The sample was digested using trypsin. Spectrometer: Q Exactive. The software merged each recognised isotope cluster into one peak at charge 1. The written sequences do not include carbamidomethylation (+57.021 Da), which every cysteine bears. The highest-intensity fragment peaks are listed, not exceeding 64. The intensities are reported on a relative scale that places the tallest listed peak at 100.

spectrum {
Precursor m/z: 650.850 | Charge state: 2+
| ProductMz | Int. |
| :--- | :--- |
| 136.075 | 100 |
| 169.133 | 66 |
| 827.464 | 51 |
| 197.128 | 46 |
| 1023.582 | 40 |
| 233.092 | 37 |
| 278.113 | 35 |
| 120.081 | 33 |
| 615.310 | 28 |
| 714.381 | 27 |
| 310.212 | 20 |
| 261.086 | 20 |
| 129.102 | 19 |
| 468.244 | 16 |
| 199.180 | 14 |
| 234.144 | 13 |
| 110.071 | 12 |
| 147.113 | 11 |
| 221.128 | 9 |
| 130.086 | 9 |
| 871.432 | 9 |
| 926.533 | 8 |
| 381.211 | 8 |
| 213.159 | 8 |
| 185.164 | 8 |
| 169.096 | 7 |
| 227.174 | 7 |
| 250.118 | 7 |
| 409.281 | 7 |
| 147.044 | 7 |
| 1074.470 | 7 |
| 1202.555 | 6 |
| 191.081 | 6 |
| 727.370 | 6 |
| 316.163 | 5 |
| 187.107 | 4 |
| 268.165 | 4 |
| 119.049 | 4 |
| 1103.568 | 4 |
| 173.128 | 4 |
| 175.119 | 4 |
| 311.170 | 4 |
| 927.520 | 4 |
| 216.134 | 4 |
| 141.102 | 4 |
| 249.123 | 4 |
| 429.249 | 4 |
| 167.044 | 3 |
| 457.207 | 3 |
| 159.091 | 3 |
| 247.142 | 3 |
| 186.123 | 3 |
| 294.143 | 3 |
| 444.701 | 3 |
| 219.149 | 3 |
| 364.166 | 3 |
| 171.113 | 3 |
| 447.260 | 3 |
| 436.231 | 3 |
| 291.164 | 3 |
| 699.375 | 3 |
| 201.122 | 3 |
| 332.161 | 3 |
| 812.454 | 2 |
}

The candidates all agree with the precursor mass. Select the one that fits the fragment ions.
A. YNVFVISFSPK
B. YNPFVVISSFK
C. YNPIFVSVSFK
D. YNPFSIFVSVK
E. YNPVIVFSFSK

E

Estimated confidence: 99%
Peak labels:
147.11 y1
234.14 y2
381.21 y3
468.24 y4
615.31 y5
714.38 y6
827.46 y7
926.53 y8
1023.58 y9
278.11 b2
129.10 y1-18
130.09 y1-17
216.13 y2-18
261.09 b2-17
457.21 b4-17
250.12 a2
169.13 int PV-28
185.16 int VI-28
197.13 int PV
213.16 int VI
219.15 int VF-28
247.14 int VF
310.21 int PVI
311.17 int NPV
409.28 int PVIV
447.26 int IVFS
120.08 imm F
136.08 imm Y